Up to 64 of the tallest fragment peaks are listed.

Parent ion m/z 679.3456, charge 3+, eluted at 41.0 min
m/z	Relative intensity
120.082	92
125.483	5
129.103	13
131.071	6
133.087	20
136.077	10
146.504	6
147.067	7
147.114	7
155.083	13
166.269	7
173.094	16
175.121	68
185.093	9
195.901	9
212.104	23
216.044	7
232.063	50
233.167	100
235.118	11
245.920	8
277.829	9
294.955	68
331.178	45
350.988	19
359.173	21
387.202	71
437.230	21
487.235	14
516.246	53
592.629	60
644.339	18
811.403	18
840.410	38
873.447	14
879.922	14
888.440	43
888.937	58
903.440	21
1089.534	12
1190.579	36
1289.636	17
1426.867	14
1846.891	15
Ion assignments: 175.121 y1 +R, 387.202 y3 +PD, 516.246 y4 +E, 644.339 y5 +K, 873.447 y7 +TQ, 437.230 y7^2, 1089.534 y9 +TD, 1190.579 y10 +T, 1289.636 y11 +V, 811.403 y14^2 +GFQ, 888.440 y16^2 +PG, 592.629 y16^3, 879.922 y16-NH3^2, 233.167 a2, 155.083 internal PG, 212.104 internal PGG, 359.173 internal FPGG, 487.235 internal PGGFQ, 120.082 immonium F, 888.937 y16^2 13C
First choice: LFPGGFQVTTDTQKEPDR - very strong, 99%
Share of listed intensity explained: 64%
Bonds covered: 10 of 17
Precursor neutral mass: 2035.015 Da

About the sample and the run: Source species: Homo sapiens. Frag. method: HCD.